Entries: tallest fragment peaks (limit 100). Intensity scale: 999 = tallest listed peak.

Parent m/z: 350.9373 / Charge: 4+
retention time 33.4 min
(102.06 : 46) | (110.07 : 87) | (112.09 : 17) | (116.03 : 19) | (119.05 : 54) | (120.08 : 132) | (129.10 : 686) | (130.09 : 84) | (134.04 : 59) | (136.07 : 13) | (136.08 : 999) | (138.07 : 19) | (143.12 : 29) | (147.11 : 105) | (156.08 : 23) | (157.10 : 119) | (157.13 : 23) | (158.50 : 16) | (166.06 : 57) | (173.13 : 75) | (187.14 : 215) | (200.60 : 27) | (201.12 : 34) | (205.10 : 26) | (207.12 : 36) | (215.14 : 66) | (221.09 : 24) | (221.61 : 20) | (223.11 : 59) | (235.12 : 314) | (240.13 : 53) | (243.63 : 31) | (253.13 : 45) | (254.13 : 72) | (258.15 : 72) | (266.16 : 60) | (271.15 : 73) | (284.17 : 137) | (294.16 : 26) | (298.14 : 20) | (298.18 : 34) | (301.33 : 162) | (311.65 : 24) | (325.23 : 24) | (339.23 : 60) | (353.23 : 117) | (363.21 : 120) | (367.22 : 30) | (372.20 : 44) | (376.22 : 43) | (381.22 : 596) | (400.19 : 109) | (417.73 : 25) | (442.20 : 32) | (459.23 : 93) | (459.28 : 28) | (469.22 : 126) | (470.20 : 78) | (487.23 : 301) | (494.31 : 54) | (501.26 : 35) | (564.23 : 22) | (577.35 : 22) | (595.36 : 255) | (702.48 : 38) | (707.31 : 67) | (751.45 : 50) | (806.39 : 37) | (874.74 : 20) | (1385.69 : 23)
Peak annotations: Y immonium at 136.08, y1-H2O at 129.10, y3 at 381.22, PH internal at 235.12, b4 at 487.23, y5 at 595.36, TL-CO internal at 187.14, y2 at 284.17, b4-H2O at 469.22, y3-H2O at 363.21, GV internal at 157.10, b3 at 400.19, y1 at 147.11, a4 at 459.23, H immonium at 110.07, y1-NH3 at 130.09, b4-NH3 at 470.20, VT-CO internal at 173.13, b2 at 271.15, GVT internal at 258.15, b2-NH3 at 254.13, b6 at 707.31, TL internal at 215.14, y2-H2O at 266.16, y4 at 494.31, GVT-H2O internal at 240.13, y7 at 751.45, E immonium at 102.06, a3 at 372.20, y7 2+ at 376.22, PH-CO internal at 207.12, VT internal at 201.12, y5 2+ at 298.18, y7-H2O 2+ at 367.22, b3 2+ at 200.60, YG internal at 221.09, y5-H2O at 577.35, R-NH3 immonium at 112.09
Likeliest peptide: NRESYGVTLPHK (very high, 99%)
Monoisotopic mass: 1399.7208 Da | Precursor error: -0.5 ppm | Bonds covered: 10 of 11 | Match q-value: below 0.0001 | Protein match: OCIA domain-containing protein 1 (Ociad1, Q9CRD0) | Location: 208-219 | Organism: Mus musculus | Precursor neutral mass: 1399.720 Da | Stretches of unproven order: N1-R2

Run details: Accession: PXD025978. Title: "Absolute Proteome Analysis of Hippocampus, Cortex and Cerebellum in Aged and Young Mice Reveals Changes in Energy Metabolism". This sample is of Mus musculus origin. Sample conditions: strain: C57BL/10J; extract: SDS lysate, MED FASP LysC and trypsin digest. Protein digestion was performed with trypsin. Acquired on Q Exactive HF with HCD.